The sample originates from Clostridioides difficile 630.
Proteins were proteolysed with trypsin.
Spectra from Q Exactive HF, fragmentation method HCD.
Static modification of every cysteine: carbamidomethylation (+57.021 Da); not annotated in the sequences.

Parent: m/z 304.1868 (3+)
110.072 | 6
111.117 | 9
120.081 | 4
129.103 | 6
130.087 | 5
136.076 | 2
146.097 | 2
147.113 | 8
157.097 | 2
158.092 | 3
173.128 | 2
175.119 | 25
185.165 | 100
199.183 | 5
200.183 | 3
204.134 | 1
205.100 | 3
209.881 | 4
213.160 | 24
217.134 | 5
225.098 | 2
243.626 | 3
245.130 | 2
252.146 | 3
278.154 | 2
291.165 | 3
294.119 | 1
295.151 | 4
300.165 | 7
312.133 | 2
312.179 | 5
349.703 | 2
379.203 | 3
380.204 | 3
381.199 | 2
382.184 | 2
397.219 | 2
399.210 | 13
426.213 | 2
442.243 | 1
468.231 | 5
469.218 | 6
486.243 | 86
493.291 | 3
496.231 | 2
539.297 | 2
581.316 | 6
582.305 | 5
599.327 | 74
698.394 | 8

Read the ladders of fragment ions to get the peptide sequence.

Given a precursor m/z of 304.1868 and a charge of 3+, the neutral mass equals 909.539 Da.

y series, C-terminal end first, starting from the mass of water plus a proton (19.018):
y1 175.119: +156.101 = R
y2 312.179: +137.060 = H
y3 399.210: +87.031 = S
y4 486.243: +87.033 = S
y5 599.327: +113.084 = L/I
y6 698.394: +99.067 = V
Taking the last y ion from MH+ leaves 212.15 = a gap (could be L/I + V, in either order)

These steps get as far as [212.15 Da]VLSSHR, leaving the gaps open. L is written for L/I.

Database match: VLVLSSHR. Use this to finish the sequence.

The gap of 212.15 is VL, calculated 212.152.
Total: 909.540 Da calculated, 909.539 Da from the precursor.

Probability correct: 0.99
Marked peaks: {"Imm-H": 110.072, "y1-NH3+": 158.092, "y1+": 175.119, "a2+": 185.165, "b2+": 213.160, "SH internal": 225.098, "y4++": 243.626, "y5-H2O++": 291.165, "SSH-H2O internal": 294.119, "y2-NH3+": 295.151, "y5++": 300.165, "SSH internal": 312.133, "y2+": 312.179, "y6++": 349.703, "y3-H2O+": 381.199, "y3-NH3+": 382.184, "y3+": 399.210, "y4-H2O+": 468.231, "y4-NH3+": 469.218, "y4+": 486.243, "y5-H2O+": 581.316, "y5-NH3+": 582.305, "y5+": 599.327, "y6+": 698.394}